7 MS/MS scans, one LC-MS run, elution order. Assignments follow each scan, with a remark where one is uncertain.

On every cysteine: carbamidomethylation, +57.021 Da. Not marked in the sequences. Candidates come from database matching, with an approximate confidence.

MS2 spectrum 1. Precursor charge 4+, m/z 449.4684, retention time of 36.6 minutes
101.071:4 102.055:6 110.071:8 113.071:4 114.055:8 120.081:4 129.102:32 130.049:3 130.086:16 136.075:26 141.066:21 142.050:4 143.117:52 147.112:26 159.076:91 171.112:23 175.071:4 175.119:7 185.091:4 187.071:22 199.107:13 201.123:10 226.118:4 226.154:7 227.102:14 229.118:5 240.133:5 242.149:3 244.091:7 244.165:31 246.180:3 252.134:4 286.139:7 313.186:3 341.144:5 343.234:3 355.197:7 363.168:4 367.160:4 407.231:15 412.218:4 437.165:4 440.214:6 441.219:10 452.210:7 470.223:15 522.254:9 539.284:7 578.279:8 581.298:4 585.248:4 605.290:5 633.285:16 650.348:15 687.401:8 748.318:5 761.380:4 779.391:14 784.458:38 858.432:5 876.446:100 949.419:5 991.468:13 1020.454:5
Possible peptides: {"QALGEYLAGNAEHHER": "75%"}
Peak assignments:
101.071 4 a1
102.055 6 immonium E
110.071 8 immonium H
113.071 4 n/a
114.055 8 n/a
120.081 4 n/a
129.102 32 n/a
130.049 3 n/a
130.086 16 n/a
136.075 26 immonium Y
141.066 21 n/a
142.050 4 n/a
143.117 52 n/a
147.112 26 n/a
159.076 91 n/a
171.112 23 n/a
175.071 4 n/a
175.119 7 y1
185.091 4 n/a
187.071 22 n/a
199.107 13 n/a
201.123 10 n/a
226.118 4 n/a
226.154 7 n/a
227.102 14 n/a
229.118 5 n/a
240.133 5 n/a
242.149 3 n/a
244.091 7 n/a
244.165 31 n/a
246.180 3 n/a
252.134 4 n/a
286.139 7 n/a
313.186 3 b3
341.144 5 n/a
343.234 3 n/a
355.197 7 n/a
363.168 4 n/a
367.160 4 n/a
407.231 15 n/a
412.218 4 n/a
437.165 4 n/a
440.214 6 n/a
441.219 10 y3
452.210 7 n/a
470.223 15 n/a
522.254 9 n/a
539.284 7 n/a
578.279 8 y4
581.298 4 n/a
585.248 4 n/a
605.290 5 n/a
633.285 16 n/a
650.348 15 n/a
687.401 8 n/a
748.318 5 n/a
761.380 4 n/a
779.391 14 n/a
784.458 38 n/a
858.432 5 n/a
876.446 100 n/a
949.419 5 y8
991.468 13 n/a
1020.454 5 y9
Probable co-eluting peptide: DAGLDPEKDYPK, charge 3, m/z 449.89; its peaks: 147.112 = y1, 187.071 = b2, 244.091 = b3, 244.165 = y2, 522.254 = y4, 650.348 = y5, 779.391 = y6, 876.446 = y7, 991.468 = y8

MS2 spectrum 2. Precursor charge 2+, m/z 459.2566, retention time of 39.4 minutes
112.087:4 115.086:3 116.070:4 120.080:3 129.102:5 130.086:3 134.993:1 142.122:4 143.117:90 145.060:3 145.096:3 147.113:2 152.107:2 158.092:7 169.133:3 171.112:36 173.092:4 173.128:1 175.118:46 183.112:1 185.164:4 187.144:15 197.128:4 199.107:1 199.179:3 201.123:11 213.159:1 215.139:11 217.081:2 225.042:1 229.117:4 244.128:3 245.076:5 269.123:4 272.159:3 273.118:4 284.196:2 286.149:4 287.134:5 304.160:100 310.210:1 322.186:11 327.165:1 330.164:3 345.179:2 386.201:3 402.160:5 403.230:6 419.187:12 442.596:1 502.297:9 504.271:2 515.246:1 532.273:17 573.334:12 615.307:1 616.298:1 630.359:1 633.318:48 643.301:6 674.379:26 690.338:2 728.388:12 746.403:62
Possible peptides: {"SGVTAVLDR": "99%"}
Explained intensity: 19%
Peak assignments:
112.087 4 immonium R-NH3
115.086 3 n/a
116.070 4 n/a
120.080 3 n/a
129.102 5 n/a
130.086 3 n/a
134.993 1 n/a
142.122 4 n/a
143.117 90 n/a
145.060 3 b2
145.096 3 n/a
147.113 2 n/a
152.107 2 n/a
158.092 7 y1-NH3
169.133 3 n/a
171.112 36 n/a
173.092 4 n/a
173.128 1 n/a
175.118 46 y1
183.112 1 n/a
185.164 4 n/a
187.144 15 n/a
197.128 4 n/a
199.107 1 n/a
199.179 3 n/a
201.123 11 n/a
213.159 1 n/a
215.139 11 n/a
217.081 2 n/a
225.042 1 n/a
229.117 4 n/a
244.128 3 b3
245.076 5 n/a
269.123 4 n/a
272.159 3 n/a
273.118 4 y2-NH3
284.196 2 n/a
286.149 4 n/a
287.134 5 n/a
304.160 100 n/a
310.210 1 n/a
322.186 11 n/a
327.165 1 b4-H2O
330.164 3 n/a
345.179 2 b4
386.201 3 y3-NH3
402.160 5 n/a
403.230 6 y3
419.187 12 n/a
442.596 1 n/a
502.297 9 y4
504.271 2 n/a
515.246 1 n/a
532.273 17 n/a
573.334 12 y5
615.307 1 n/a
616.298 1 n/a
630.359 1 n/a
633.318 48 n/a
643.301 6 n/a
674.379 26 y6
690.338 2 n/a
728.388 12 n/a
746.403 62 n/a

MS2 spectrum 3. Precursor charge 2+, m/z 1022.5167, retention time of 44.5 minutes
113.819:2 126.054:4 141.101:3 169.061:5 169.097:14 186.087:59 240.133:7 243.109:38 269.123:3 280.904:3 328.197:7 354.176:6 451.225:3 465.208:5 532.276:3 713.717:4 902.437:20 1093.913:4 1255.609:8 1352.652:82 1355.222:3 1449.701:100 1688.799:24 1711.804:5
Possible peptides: {"NAGIPAAPPPQQPAMTETPR": "90%"}
Explained intensity: 84%
Peak assignments:
113.819 2 n/a
126.054 4 n/a
141.101 3 int(PA-CO)
169.061 5 b2-NH3
169.097 14 int(PA)
186.087 59 b2
240.133 7 int(PAA)
243.109 38 b3
269.123 3 n/a
280.904 3 n/a
328.197 7 n/a
354.176 6 int(PQQ)
451.225 3 int(PPQQ)
465.208 5 n/a
532.276 3 n/a
713.717 4 n/a
902.437 20 y8
1093.913 4 n/a
1255.609 8 y11
1352.652 82 y12
1355.222 3 n/a
1449.701 100 y13
1688.799 24 n/a
1711.804 5 n/a

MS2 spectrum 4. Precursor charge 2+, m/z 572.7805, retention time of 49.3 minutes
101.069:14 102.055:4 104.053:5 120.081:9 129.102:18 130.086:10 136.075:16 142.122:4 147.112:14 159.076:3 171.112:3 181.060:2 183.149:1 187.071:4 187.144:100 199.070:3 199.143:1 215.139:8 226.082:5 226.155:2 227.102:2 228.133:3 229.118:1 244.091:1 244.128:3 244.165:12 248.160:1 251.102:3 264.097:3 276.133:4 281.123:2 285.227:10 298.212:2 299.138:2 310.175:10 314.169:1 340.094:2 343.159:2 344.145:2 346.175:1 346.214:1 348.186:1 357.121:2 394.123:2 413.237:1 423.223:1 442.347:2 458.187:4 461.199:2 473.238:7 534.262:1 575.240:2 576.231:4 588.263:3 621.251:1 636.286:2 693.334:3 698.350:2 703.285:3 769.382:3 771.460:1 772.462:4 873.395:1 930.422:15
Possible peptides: {"TLGGLDDYYK": "99%"}
Explained intensity: 64%
Peak assignments:
101.069 14 n/a
102.055 4 n/a
104.053 5 n/a
120.081 9 n/a
129.102 18 y1-H2O
130.086 10 y1-NH3
136.075 16 immonium Y
142.122 4 n/a
147.112 14 y1
159.076 3 n/a
171.112 3 int(LG)
181.060 2 n/a
183.149 1 n/a
187.071 4 n/a
187.144 100 a2
199.070 3 n/a
199.143 1 n/a
215.139 8 b2
226.082 5 n/a
226.155 2 n/a
227.102 2 n/a
228.133 3 int(LGG)
229.118 1 int(LD)
244.091 1 n/a
244.128 3 n/a
244.165 12 a3
248.160 1 n/a
251.102 3 n/a
264.097 3 n/a
276.133 4 n/a
281.123 2 n/a
285.227 10 n/a
298.212 2 n/a
299.138 2 n/a
310.175 10 y2
314.169 1 n/a
340.094 2 n/a
343.159 2 int(GGLD)
344.145 2 int(LDD)
346.175 1 n/a
346.214 1 n/a
348.186 1 n/a
357.121 2 n/a
394.123 2 int(DDY)
413.237 1 n/a
423.223 1 n/a
442.347 2 n/a
458.187 4 n/a
461.199 2 n/a
473.238 7 y3
534.262 1 n/a
575.240 2 n/a
576.231 4 n/a
588.263 3 y4
621.251 1 n/a
636.286 2 n/a
693.334 3 n/a
698.350 2 n/a
703.285 3 y5
769.382 3 n/a
771.460 1 n/a
772.462 4 n/a
873.395 1 y7
930.422 15 y8

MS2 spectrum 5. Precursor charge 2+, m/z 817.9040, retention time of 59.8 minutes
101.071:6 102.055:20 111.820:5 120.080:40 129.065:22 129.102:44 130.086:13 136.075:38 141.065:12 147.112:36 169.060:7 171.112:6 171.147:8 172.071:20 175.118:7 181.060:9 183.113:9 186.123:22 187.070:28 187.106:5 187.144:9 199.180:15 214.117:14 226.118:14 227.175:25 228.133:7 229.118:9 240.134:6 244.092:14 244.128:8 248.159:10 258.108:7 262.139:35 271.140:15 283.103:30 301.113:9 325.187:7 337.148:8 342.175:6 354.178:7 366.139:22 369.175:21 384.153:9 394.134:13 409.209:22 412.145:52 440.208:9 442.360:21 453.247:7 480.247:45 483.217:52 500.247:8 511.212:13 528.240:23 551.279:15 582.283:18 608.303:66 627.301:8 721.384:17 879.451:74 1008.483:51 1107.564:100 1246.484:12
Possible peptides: {"AGEGNVVEGTLGAAFDK": "99%"}
Explained intensity: 70%
Peak assignments:
101.071 6 a2
102.055 20 immonium E
111.820 5 n/a
120.080 40 immonium F
129.065 22 b2
129.102 44 y1-H2O
130.086 13 y1-NH3
136.075 38 n/a
141.065 12 n/a
147.112 36 y1
169.060 7 int(GE-H2O)
171.112 6 int(LG)
171.147 8 n/a
172.071 20 int(GN)
175.118 7 n/a
181.060 9 n/a
183.113 9 n/a
186.123 22 int(NV-CO)
187.070 28 int(GE)
187.106 5 n/a
187.144 9 n/a
199.180 15 n/a
214.117 14 int(NV)
226.118 14 n/a
227.175 25 n/a
228.133 7 n/a
229.118 9 int(VE)
240.134 6 n/a
244.092 14 int(GEG)
244.128 8 y2-H2O
248.159 10 n/a
258.108 7 b3
262.139 35 y2
271.140 15 int(GNV)
283.103 30 int(EGN-H2O)
301.113 9 int(EGN)
325.187 7 n/a
337.148 8 n/a
342.175 6 n/a
354.178 7 n/a
366.139 22 n/a
369.175 21 n/a
384.153 9 n/a
394.134 13 n/a
409.209 22 y3
412.145 52 b5-NH3
440.208 9 n/a
442.360 21 n/a
453.247 7 n/a
480.247 45 y4
483.217 52 n/a
500.247 8 a6
511.212 13 b6-NH3
528.240 23 b6
551.279 15 y5
582.283 18 n/a
608.303 66 y6
627.301 8 b7
721.384 17 y7
879.451 74 y9
1008.483 51 y10
1107.564 100 y11
1246.484 12 n/a

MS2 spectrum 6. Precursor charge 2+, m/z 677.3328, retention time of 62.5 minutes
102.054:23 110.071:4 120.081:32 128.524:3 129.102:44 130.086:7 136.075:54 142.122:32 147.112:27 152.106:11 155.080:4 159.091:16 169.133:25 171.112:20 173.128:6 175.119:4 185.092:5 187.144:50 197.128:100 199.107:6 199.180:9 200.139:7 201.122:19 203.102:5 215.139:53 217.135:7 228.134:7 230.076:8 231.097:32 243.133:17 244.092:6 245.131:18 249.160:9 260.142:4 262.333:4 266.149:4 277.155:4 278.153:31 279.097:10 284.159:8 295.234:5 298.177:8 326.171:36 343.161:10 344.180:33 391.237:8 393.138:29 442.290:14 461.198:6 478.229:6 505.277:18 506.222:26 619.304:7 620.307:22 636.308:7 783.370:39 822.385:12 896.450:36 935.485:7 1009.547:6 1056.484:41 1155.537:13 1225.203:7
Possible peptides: {"TPVSFWQEGFR": "90%"}
Explained intensity: 15%
Peak assignments:
102.054 23 immonium E
110.071 4 n/a
120.081 32 immonium F
128.524 3 n/a
129.102 44 n/a
130.086 7 n/a
136.075 54 n/a
142.122 32 n/a
147.112 27 n/a
152.106 11 n/a
155.080 4 n/a
159.091 16 immonium W
169.133 25 n/a
171.112 20 a2
173.128 6 n/a
175.119 4 y1
185.092 5 n/a
187.144 50 n/a
197.128 100 n/a
199.107 6 b2
199.180 9 n/a
200.139 7 n/a
201.122 19 n/a
203.102 5 n/a
215.139 53 n/a
217.135 7 n/a
228.134 7 n/a
230.076 8 n/a
231.097 32 n/a
243.133 17 n/a
244.092 6 n/a
245.131 18 n/a
249.160 9 n/a
260.142 4 n/a
262.333 4 n/a
266.149 4 n/a
277.155 4 n/a
278.153 31 n/a
279.097 10 n/a
284.159 8 n/a
295.234 5 n/a
298.177 8 b3
326.171 36 n/a
343.161 10 n/a
344.180 33 n/a
391.237 8 n/a
393.138 29 n/a
442.290 14 n/a
461.198 6 n/a
478.229 6 n/a
505.277 18 n/a
506.222 26 n/a
619.304 7 n/a
620.307 22 n/a
636.308 7 y5
783.370 39 n/a
822.385 12 y6
896.450 36 n/a
935.485 7 n/a
1009.547 6 n/a
1056.484 41 y8
1155.537 13 n/a
1225.203 7 n/a
Probable co-eluting peptide: LTELLYDNIMK, charge 2, m/z 676.86; its peaks: 147.112 = y1, 215.139 = b2, 278.153 = y2, 344.180 = b3, 391.237 = y3, 505.277 = y4, 620.307 = y5, 783.370 = y6, 896.450 = y7

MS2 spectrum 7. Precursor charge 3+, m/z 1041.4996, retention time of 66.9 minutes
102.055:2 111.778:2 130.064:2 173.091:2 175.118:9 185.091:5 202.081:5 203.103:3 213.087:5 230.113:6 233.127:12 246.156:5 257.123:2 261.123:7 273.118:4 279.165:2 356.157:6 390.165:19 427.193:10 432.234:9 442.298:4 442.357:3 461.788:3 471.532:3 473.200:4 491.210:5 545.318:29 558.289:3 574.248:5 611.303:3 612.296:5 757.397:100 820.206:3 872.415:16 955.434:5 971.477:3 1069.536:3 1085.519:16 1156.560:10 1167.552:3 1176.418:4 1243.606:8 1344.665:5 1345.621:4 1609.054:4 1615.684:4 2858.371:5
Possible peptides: {"NSATALAGGETIPYETTTTSANVDPDLWAR": "90%"}
Explained intensity: 83%
Peak assignments:
102.055 2 immonium E
111.778 2 n/a
130.064 2 n/a
173.091 2 int(AT)
175.118 9 y1
185.091 5 int(DP-CO)
202.081 5 b2
203.103 3 int(TT)
213.087 5 int(DP)
230.113 6 n/a
233.127 12 int(PY-CO)
246.156 5 y2
257.123 2 n/a
261.123 7 int(PY)
273.118 4 b3
279.165 2 n/a
356.157 6 b4-H2O
390.165 19 int(PYE)
427.193 10 b5-H2O
432.234 9 y3
442.298 4 n/a
442.357 3 n/a
461.788 3 n/a
471.532 3 n/a
473.200 4 n/a
491.210 5 int(PYET)
545.318 29 y4
558.289 3 b6
574.248 5 n/a
611.303 3 b7-H2O
612.296 5 b7-NH3
757.397 100 y6
820.206 3 n/a
872.415 16 b10
955.434 5 b11-H2O
971.477 3 y8
1069.536 3 n/a
1085.519 16 y9
1156.560 10 y10
1167.552 3 n/a
1176.418 4 n/a
1243.606 8 y11
1344.665 5 y12
1345.621 4 n/a
1609.054 4 n/a
1615.684 4 n/a
2858.371 5 n/a

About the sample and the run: Sample conditions: material: cell pellet. The peptides result from digestion with trypsin. These spectra were measured on Q Exactive.